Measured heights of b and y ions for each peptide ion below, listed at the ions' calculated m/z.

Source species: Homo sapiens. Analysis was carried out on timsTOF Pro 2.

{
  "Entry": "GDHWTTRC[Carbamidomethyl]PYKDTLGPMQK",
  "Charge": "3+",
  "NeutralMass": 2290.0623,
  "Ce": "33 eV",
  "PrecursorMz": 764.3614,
  "peak_list": {"275.171": [646, "y2"], "310.115": [734, "b3"], "496.194": [415, "b4"], "503.265": [775, "y4"], "507.714": [945, "b8 2+"], "560.286": [523, "y5"], "597.242": [571, "b5"], "637.772": [999, "b10 2+"], "673.370": [591, "y6"], "701.820": [877, "b11 2+"], "719.347": [720, "y12 2+"], "759.333": [367, "b12 2+"], "774.418": [190, "y7"], "847.921": [619, "y14 2+"], "866.399": [673, "b14 2+"], "898.445": [686, "y15 2+"], "991.485": [924, "y16 2+"], "1008.956": [686, "b17 2+"], "1014.421": [360, "b8"], "1017.540": [401, "y9"], "1180.603": [285, "y10"], "1277.656": [68, "y11"]}
}

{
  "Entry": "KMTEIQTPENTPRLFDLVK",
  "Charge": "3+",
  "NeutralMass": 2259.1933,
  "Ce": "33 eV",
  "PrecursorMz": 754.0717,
  "peak_list": {"359.265": [605, "y3"], "601.848": [577, "y10 2+"], "603.317": [753, "b5"], "765.420": [563, "y13 2+"], "829.449": [563, "y14 2+"], "832.423": [450, "b7"], "885.991": [697, "y15 2+"], "950.512": [999, "y16 2+"], "951.475": [943, "b16 2+"], "1001.036": [872, "y17 2+"], "1008.017": [359, "b17 2+"], "1057.551": [506, "b18 2+"], "1066.556": [837, "y18 2+"]}
}

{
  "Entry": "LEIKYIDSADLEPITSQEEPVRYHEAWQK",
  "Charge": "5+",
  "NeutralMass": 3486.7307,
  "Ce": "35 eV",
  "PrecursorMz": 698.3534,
  "peak_list": {"243.134": [736, "b2"], "275.171": [652, "y2"], "461.251": [353, "y3"], "532.288": [999, "y4"], "574.795": [759, "b10 2+"], "631.337": [652, "b11 2+"], "647.376": [389, "b5"], "657.341": [670, "y10 2+"], "661.330": [317, "y5"], "695.859": [520, "b12 2+"], "721.862": [796, "y11 2+"], "760.460": [431, "b6"], "786.384": [485, "y12 2+"], "850.413": [431, "y13 2+"], "875.487": [473, "b7"], "893.929": [724, "y14 2+"], "944.453": [766, "y15 2+"], "962.519": [502, "b8"], "1000.995": [215, "y16 2+"], "1033.556": [281, "b9"], "1049.521": [586, "y17 2+"], "1117.554": [526, "y8"], "1148.583": [431, "b10"], "1261.667": [664, "b11"], "1313.675": [383, "y10"], "1390.710": [269, "b12"], "1699.819": [520, "y13"]}
}